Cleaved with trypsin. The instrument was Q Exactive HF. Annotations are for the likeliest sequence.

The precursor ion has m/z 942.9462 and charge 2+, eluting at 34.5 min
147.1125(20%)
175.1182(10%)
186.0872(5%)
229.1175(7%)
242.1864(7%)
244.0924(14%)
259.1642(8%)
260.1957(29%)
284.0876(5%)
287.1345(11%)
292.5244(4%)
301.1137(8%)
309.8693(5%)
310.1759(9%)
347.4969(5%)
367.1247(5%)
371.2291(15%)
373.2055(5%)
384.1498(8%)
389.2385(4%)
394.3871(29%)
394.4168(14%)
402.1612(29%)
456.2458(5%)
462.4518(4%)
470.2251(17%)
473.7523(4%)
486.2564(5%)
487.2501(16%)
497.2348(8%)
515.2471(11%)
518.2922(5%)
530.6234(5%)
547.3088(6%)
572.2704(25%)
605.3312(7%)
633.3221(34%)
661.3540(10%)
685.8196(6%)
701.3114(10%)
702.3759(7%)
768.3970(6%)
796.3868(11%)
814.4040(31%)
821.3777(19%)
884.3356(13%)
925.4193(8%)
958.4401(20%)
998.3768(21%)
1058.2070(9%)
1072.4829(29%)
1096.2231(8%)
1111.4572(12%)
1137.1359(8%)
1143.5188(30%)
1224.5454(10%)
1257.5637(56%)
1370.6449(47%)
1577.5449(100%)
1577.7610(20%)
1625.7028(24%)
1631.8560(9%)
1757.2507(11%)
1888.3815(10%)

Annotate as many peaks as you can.
m/z 1257.56: y11
m/z 1370.64: y12
m/z 1143.52: y10
m/z 402.16: b4
m/z 1072.48: y9
m/z 260.20: y2
m/z 1625.70: b15
m/z 958.44: y8
m/z 147.11: y1
m/z 821.38: y7
m/z 487.25: a5
m/z 371.23: y3-H2O
m/z 244.09: internal-QD
m/z 287.13: b3
m/z 515.25: b5
m/z 796.39: b8-NH3
m/z 661.35: y6
m/z 1224.55: b11
m/z 301.11: internal-GQD
m/z 497.23: b5-H2O
m/z 384.15: b4-H2O
m/z 242.19: y2-H2O
m/z 229.12: internal-DL
m/z 685.82: y12++
m/z 547.31: y5
m/z 186.09: internal-GQ
m/z 456.25: internal-DLLN
m/z 389.24: y3

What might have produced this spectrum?
TGQDLLNANHC[Carbamidomethyl]NSAEIK
ID confidence: 99%

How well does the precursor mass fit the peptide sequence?
The theoretical value, m/z 942.9471, yields a relative error of -0.9 ppm.

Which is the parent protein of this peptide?
Spectrin alpha chain (A0A5K4F8H0), residues 636 to 652.

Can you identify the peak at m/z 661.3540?
The peak at m/z 661.3540 is y6: the last 6 residues (NSAEIK), charge 1+.

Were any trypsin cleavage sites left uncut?
The peptide contains none.